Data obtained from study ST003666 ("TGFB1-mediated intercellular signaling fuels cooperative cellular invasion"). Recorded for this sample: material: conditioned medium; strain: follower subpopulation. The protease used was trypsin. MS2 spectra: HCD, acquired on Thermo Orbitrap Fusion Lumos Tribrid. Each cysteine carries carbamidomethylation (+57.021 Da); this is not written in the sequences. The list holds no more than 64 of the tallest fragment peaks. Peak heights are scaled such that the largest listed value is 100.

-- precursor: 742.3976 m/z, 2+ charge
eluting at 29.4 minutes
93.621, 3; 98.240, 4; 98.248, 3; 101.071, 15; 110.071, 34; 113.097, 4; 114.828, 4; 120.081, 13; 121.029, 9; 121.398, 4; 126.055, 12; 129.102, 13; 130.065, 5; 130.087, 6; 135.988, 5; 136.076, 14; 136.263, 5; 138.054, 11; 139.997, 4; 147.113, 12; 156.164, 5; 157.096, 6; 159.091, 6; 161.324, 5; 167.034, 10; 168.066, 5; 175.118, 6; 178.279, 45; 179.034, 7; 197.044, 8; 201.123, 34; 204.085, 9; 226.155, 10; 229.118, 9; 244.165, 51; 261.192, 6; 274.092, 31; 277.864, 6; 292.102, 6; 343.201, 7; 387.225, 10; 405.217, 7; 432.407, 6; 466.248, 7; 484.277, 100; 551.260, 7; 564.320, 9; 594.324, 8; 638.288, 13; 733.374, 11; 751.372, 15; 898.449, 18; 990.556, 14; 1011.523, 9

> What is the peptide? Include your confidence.
DLQHGSLFLQTPK
Est. probability: 99%

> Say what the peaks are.
Q immonium 101.071, H immonium 110.071, F immonium 120.081, y1-H2O 129.102, y1-NH3 130.087, y1 147.113, a2 201.123, y2-H2O 226.155, b2 229.118, y2 244.165, b5 551.260, y10²⁺ 564.320, b6 638.288, b7 751.372, b8 898.449, y9 990.556, b9 1011.523

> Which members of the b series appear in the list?
b2, b5, b6, b7, b8 and b9.